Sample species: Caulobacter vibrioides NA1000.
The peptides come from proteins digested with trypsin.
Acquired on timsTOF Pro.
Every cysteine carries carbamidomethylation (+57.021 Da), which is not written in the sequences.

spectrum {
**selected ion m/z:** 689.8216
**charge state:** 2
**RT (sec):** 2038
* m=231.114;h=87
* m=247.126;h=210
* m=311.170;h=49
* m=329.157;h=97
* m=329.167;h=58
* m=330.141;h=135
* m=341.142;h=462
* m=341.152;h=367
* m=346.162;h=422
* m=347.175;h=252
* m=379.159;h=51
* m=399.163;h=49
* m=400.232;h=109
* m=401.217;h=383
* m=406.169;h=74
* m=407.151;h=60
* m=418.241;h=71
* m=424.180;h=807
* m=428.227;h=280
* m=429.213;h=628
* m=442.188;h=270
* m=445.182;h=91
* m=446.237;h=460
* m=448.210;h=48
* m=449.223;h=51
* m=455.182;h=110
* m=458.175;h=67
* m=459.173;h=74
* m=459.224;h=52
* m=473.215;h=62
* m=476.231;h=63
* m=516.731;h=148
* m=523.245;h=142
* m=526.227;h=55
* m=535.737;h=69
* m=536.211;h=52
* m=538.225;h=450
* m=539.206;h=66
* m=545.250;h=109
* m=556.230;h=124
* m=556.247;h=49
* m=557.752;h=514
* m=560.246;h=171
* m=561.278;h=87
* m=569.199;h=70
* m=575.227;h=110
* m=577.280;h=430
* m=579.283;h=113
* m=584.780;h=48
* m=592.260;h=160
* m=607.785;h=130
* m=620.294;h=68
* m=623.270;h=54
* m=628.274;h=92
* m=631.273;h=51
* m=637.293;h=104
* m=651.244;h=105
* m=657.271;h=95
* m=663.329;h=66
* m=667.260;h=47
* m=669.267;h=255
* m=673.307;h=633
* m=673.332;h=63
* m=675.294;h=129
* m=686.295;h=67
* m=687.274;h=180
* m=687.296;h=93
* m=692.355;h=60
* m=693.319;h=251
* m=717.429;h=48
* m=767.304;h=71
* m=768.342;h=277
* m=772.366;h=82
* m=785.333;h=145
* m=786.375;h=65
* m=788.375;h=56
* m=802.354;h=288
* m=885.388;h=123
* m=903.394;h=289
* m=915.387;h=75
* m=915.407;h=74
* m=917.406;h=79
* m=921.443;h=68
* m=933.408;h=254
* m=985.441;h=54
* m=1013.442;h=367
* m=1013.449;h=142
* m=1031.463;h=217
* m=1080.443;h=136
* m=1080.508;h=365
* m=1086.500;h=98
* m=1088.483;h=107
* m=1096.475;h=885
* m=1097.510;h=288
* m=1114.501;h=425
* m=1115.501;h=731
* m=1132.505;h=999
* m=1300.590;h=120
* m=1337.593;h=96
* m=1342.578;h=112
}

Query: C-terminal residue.
It is glutamate (E).

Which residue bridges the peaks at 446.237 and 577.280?
A difference of 131.043 is observed; it matches methionine (M), residue mass 131.040.

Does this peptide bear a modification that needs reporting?
No modifications to list.

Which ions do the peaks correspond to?
y2 at 247.126, b3-H2O at 329.157, b3-NH3 at 330.141, PDQ internal at 341.142, b3 at 347.175, a4 at 418.241, b4-H2O at 428.227, b4-NH3 at 429.213, PDQT internal at 442.188, b4 at 446.237, AFVM internal at 449.223, y4 at 476.231, b5-NH3 at 560.246, b5 at 577.280, b6-H2O at 673.307, y7-NH3 at 785.333, b7 at 788.375, y7 at 802.354, b8-H2O at 885.388, b8 at 903.394, y8-H2O at 915.387, y8 at 933.408, b9-H2O at 1013.449, b9 at 1031.463, b10-H2O at 1114.501, b10-NH3 at 1115.501, b10 at 1132.505

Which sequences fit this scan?
QAFVMNPDQTVE (confident, 99%)

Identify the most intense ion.
m/z 1132.505 is labelled b10, which refers to the first 10 residues (QAFVMNPDQT), charge 1+.

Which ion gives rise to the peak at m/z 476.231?
The ion at m/z 476.231 is y4, corresponding to the last 4 residues (QTVE), charge 1+.